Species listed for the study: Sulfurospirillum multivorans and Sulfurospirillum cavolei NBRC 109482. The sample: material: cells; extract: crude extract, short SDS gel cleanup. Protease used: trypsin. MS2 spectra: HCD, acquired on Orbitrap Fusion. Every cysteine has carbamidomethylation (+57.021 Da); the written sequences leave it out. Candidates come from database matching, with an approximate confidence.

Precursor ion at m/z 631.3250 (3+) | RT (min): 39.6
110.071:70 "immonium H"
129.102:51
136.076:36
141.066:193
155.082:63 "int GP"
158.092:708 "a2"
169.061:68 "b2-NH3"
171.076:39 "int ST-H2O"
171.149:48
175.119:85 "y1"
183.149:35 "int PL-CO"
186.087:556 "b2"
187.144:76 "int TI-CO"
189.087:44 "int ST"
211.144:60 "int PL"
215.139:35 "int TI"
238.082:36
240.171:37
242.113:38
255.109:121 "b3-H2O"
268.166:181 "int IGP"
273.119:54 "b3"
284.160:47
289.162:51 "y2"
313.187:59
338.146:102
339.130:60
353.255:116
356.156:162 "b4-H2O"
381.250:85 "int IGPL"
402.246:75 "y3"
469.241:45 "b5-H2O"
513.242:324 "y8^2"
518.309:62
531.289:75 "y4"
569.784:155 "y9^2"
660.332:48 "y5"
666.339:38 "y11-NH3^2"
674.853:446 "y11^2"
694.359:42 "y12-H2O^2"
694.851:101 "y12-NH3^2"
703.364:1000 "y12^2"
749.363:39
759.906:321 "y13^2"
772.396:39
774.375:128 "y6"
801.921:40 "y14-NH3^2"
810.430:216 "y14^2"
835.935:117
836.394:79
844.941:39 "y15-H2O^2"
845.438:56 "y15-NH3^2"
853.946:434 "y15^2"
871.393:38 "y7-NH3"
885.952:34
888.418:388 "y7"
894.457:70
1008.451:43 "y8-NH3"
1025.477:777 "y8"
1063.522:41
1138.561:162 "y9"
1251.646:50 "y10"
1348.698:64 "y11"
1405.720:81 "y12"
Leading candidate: NASTIGPLIHNNEEINR
Reliability: near certain, 99%
Modifications: none | Molecular formula: C79H130N26O28 | Monoisotopic mass: 1890.9548 Da | Error: -0.9 ppm | Residues whose order the peaks leave open: N1-A2